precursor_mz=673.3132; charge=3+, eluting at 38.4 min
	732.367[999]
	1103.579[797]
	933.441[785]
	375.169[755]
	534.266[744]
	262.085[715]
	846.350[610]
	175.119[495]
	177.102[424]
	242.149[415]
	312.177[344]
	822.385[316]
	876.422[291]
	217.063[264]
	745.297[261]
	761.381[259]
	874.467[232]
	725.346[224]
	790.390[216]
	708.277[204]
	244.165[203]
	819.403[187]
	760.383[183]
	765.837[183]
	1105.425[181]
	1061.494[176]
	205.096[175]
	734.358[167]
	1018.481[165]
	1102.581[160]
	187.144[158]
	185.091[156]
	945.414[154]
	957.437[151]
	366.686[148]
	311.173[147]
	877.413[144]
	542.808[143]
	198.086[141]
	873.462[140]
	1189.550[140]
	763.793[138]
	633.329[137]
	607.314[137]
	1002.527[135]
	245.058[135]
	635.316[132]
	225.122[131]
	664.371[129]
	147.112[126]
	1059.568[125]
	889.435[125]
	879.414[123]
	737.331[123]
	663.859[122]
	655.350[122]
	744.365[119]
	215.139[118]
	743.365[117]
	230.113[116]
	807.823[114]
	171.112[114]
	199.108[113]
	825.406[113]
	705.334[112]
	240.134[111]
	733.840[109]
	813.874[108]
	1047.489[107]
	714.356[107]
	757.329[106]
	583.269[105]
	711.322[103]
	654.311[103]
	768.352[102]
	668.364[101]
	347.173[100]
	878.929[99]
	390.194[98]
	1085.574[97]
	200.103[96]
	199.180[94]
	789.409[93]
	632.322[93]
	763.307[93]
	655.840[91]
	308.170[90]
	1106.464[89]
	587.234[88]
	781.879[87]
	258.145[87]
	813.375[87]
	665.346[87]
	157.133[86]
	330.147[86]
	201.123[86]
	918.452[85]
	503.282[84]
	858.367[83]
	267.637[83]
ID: M[Oxidation]NIIGHM[Oxidation]QQGGSPTPFDR
Reliability: 0.99
Chemical formula: C84H132N26O28S2
Monoisotopic mass: 2016.9146 Da
Precursor mass error: +1.6 ppm
Explained intensity: 41%
Bond coverage: 13 of 17
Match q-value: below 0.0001
Protein: ATP-dependent 6-phosphofructokinase (100115310, A0A7M7HAR5)
Taxon: Nasonia vitripennis
Precursor neutral mass: 2016.918 Da
Order not shown by the fragments: M1-N2, H6-M7, P15-D17
Fragment matches:
175.119 y1
534.266 y4
267.637 y4^2
635.316 y5
732.367 y6
366.686 y6^2
819.403 y7
876.422 y8
933.441 y9
1061.494 y10
1189.550 y11
737.331 y13^2
765.837 y14^2
822.385 y15^2
878.929 y16^2
262.085 b2
375.169 b3
957.437 b8
714.356 y6-H2O
705.334 y13-CH4SO^2
757.329 y14-NH3^2
813.375 y15-H2O^2
813.874 y15-NH3^2
198.086 b2-CH4SO
245.058 b2-NH3
311.173 b3-CH4SO
733.840 b14-H2O^2
347.173 a3
308.170 int. IGH
Another precursor seems to contribute: IQTQIQELNEK (2+, m/z 672.36): y1 147.112, b2 242.149, y4 503.282, y5 632.322, y6 760.383, y7 873.462, y9 1102.581

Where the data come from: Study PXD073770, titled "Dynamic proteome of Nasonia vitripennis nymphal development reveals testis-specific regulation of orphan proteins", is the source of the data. Species sampled: Nasonia vitripennis. The protein sample was treated with trypsin for digestion. Measured on Q Exactive HF.